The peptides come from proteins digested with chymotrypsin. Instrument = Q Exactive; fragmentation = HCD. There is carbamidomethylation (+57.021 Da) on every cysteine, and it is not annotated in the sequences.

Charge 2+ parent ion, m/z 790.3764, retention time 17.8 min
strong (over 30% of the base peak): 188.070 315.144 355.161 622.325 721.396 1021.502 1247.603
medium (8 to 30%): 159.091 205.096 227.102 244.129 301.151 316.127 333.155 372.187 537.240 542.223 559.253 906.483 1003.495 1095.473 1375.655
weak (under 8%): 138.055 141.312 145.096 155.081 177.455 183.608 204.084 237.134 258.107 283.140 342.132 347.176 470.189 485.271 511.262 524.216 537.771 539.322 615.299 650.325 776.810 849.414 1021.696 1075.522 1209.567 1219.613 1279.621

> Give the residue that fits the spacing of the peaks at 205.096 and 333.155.
It works out to 128.059, which fits glutamine (Q) (residue mass 128.059).

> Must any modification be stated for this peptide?
No modifications to list.

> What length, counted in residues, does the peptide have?
Its length is 14 residues.

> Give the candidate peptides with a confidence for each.
ATQAIHVGQDPEQW
Probability correct: 99%

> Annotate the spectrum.
1021.502 -> b10; 721.396 -> b7; 1247.603 -> b12; 355.161 -> b4-NH3; 315.144 -> y2-H2O; 622.325 -> b6; 316.127 -> y2-NH3; 372.187 -> b4; 227.102 -> internal-PE; 205.096 -> y1; 559.253 -> y4; 906.483 -> b9; 333.155 -> y2; 542.223 -> y4-NH3; 301.151 -> b3; 159.091 -> imm W; 1095.473 -> y9; 1003.495 -> b10-H2O; 1375.655 -> b13; 283.140 -> b3-H2O; 1219.613 -> a12; 511.262 -> b10^2; 258.107 -> internal-EQ; 155.081 -> b2-H2O; 145.096 -> a2; 1279.621 -> y11; 615.299 -> b12-H2O^2; 485.271 -> b5; 470.189 -> internal-QDPE; 237.134 -> internal-HV; 342.132 -> internal-DPE

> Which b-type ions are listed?
b3, b4, b5, b6, b7, b9, b10, b12 and b13.

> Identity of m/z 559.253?
You are looking at y4 at m/z 559.253, which corresponds to the last 4 residues (PEQW), charge 1+.

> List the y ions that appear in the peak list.
y1, y2, y4, y9 and y11.

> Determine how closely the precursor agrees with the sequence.
m/z (calc) = 790.3786; error = -2.8 ppm.